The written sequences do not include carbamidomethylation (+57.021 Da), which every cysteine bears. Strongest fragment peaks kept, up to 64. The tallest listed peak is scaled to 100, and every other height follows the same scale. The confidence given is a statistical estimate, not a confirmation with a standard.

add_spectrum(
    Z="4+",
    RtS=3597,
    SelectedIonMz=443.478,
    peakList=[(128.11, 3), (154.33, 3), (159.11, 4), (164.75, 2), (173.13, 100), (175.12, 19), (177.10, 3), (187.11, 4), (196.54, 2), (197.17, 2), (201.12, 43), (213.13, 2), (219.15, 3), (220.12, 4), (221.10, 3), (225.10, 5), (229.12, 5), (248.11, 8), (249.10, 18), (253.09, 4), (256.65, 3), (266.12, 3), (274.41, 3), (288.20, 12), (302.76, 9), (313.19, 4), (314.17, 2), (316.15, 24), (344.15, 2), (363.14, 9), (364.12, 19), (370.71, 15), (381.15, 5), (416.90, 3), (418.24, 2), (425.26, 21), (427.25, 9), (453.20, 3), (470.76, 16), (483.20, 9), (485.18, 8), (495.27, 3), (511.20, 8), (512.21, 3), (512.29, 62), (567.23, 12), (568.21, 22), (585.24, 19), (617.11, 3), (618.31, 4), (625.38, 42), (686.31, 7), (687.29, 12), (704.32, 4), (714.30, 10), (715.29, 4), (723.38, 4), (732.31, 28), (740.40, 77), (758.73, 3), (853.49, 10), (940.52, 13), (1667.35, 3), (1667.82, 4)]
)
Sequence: QHDFGFVSLDISHIR, confident
Modifications: none
Molecular formula: C80H119N23O23
Intensity explained: 86%
Bond coverage: 12 of 14
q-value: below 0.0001
Taxon: Drosophila melanogaster
Observed mass: 1769.883 Da
Residues whose order the peaks leave open: Q1-H2, F4-G5
Peak assignments: 159.11 internal VS-CO | 173.13 internal SL-CO | 175.12 y1 | 187.11 internal VS | 201.12 internal SL | 213.13 y3^2 | 225.10 internal SH | 229.12 internal LD | 248.11 b2-H2O | 249.10 b2-NH3 | 253.09 internal HD | 256.65 y4^2 | 266.12 b2 | 288.20 y2 | 313.19 y5^2 | 316.15 internal SLD | 363.14 b3-H2O | 364.12 b3-NH3 | 370.71 y6^2 | 381.15 b3 | 425.26 y3 | 427.25 y7^2 | 470.76 y8^2 | 495.27 y4-NH3 | 511.20 b4-NH3 | 512.29 y4 | 567.23 b5-H2O | 568.21 b5-NH3 | 585.24 b5 | 625.38 y5 | 704.32 a6 | 714.30 b6-H2O | 715.29 b6-NH3 | 723.38 y6-NH3 | 732.31 b6 | 740.40 y6 | 853.49 y7 | 940.52 y8

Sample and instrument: Derived from Drosophila melanogaster. Sample conditions: material: flight muscle. The digest was prepared with trypsin. Instrument: Q Exactive HF; fragmentation: HCD.